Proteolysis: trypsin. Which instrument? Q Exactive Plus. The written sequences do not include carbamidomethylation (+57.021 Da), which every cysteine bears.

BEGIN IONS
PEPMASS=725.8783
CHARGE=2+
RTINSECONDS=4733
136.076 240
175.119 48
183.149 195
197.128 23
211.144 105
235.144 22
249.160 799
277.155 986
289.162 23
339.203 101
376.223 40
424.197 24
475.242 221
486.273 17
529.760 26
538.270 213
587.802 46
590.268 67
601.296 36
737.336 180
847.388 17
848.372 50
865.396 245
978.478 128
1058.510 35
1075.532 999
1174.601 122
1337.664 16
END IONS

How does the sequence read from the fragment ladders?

Charge 2+ and m/z 725.8783 put the neutral mass of the precursor at 1449.742 Da.

We read the y series from the C-terminus, starting from water plus a proton (19.018):
y1 175.119: +156.101 = R
y2 289.162: +114.043 = N
y3 475.242: +186.080 = W
y4 590.268: +115.026 = D
y5 737.336: +147.068 = F
y6 865.396: +128.060 = Q
y7 978.478: +113.082 = L/I
y8 1075.532: +97.054 = P
y9 1174.601: +99.069 = V
y10 1337.664: +163.063 = Y
Gap between the last y ion and the whole peptide (MH+): 113.09 = L/I

For the b series, read from the N-terminus and start from a proton (1.007):
b2 277.155: +276.148 = maybe L/I + Y; order not shown
b3 376.223: +99.068 = V

IYVPLQFDWNR is the matched peptide, and its calculated mass is 1449.740 Da. The masses do not tell L from I, so that choice is not read from the ladders.

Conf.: 99%
Annotation: 175.119: y1 | 289.162: y2 | 475.242: y3 | 590.268: y4 | 737.336: y5 | 865.396: y6 | 978.478: y7 | 1075.532: y8 | 538.270: y8^2 | 1174.601: y9 | 587.802: y9^2 | 1337.664: y10 | 277.155: b2 | 376.223: b3 | 847.388: y6-18 | 848.372: y6-17 | 424.197: y6-18^2 | 1058.510: y8-17 | 529.760: y8-17^2 | 249.160: a2 | 183.149: PL-28 internal | 197.128: VP internal | 211.144: PL internal | 339.203: PLQ internal | 486.273: PLQF internal | 601.296: PLQFD internal | 136.076: Y immonium